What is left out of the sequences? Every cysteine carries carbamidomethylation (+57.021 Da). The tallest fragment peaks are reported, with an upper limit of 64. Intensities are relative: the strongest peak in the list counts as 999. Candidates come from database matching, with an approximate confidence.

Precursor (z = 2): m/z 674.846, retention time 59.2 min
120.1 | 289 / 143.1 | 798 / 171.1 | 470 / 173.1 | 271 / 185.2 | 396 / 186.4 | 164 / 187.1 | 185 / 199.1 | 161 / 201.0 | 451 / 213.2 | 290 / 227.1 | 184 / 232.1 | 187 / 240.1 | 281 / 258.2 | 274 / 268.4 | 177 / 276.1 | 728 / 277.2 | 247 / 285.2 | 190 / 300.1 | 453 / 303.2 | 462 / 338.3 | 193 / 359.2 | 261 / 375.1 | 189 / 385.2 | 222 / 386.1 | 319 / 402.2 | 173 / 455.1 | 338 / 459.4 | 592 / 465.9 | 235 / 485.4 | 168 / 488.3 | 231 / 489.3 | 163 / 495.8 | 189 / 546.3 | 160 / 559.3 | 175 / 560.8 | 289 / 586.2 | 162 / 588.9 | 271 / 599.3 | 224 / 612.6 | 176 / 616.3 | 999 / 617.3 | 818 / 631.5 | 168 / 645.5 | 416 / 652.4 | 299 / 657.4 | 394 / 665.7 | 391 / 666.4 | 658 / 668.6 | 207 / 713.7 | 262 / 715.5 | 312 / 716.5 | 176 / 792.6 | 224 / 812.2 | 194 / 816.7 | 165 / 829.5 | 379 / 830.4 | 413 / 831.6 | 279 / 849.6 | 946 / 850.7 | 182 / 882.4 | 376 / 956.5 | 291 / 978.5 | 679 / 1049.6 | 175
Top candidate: GLEAEGFSVGVAGR (prob. 99%)
Modified residues: none; Elemental formula: C58H93N17O20; Bond coverage: 10 of 13; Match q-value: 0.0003; Measured neutral mass: 1347.677 Da
Marked peaks:
  120.1 imm(F)
  143.1 a2+
  171.1 b2+
  232.1 y2+
  285.2 y3-H2O+
  300.1 b3+
  303.2 y3+
  385.2 y4-NH3+
  402.2 y4+
  459.4 y5+
  645.5 y7+
  665.7 precursor-H2O++
  792.6 y8+
  849.6 y9+
  850.7 y9+ isotope
  978.5 y10+
  1049.6 y11+

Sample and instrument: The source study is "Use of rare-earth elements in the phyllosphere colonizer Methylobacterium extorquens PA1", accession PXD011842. The sample was taken from Methylorubrum extorquens PA1. Sample details: strain: PA1; material: bacterial cells; setting: in planta (Arabidopsis thaliana phyllosphere). Cleavage enzyme: trypsin. Spectra were recorded on Orbitrap Fusion using HCD fragmentation. Fragments were measured at unit resolution, so match them within 0.5 m/z.